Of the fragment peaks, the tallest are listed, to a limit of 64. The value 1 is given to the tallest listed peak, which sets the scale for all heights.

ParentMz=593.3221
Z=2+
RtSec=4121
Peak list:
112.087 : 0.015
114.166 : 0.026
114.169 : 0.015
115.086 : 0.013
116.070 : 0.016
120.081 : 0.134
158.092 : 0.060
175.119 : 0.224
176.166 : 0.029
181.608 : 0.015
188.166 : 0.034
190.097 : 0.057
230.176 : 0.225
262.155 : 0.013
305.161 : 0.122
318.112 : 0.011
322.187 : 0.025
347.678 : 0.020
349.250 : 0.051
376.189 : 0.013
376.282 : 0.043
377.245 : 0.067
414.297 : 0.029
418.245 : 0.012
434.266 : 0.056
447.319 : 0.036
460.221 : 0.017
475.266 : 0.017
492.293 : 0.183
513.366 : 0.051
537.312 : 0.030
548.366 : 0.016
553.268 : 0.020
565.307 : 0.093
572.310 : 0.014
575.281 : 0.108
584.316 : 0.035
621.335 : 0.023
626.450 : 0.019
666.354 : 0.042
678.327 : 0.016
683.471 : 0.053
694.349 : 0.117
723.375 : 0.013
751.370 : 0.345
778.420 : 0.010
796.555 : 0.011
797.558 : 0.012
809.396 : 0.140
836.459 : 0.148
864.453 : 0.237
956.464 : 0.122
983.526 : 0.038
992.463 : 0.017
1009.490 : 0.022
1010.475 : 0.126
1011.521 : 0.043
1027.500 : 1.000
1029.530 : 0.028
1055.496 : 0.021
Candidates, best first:
#1 (+229.16)-FGMEGLFR	0.99
PTMs: a TMT 6/10/11-plex tag on the N-terminus
Elemental formula: C52[13C]4H85N12[15N]O13S
Theoretical neutral mass: 1184.6215 Da
Precursor error: +6.9 ppm
Share of listed intensity explained: 50%
Backbone bonds with an ion: 7 of 7
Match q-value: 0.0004
Protein match: Pyruvate dehydrogenase E1 component (aceE, P0AFG9)
Residues: 527-534
Measured neutral mass: 1184.630 Da
Cleavage: one end was not made by the enzyme
Order not fixed by the main ion series: none
Ions assigned:
112.087	imm R-NH3
120.081	imm F
158.092	y1-NH3
175.119	y1
305.161	y2-NH3
318.112	internal GME
322.187	y2
349.250	a1
377.245	b1
418.245	y3-NH3
434.266	b2
475.266	y4-NH3
492.293	y4
537.312	a3
565.307	b3
584.316	prec-H2O 2+
621.335	y5
666.354	a4
694.349	b4
723.375	a5
751.370	b5
809.396	y7
836.459	a6
864.453	b6
983.526	a7
1011.521	b7

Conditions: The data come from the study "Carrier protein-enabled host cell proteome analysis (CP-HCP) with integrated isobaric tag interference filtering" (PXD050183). Sample from Escherichia coli. Sample details: strain: DH5-alpha; material: cell lysate digest; medium: LB broth. The protein sample was treated with trypsin for digestion. Instrument used: Orbitrap Fusion. Fragmentation used: HCD.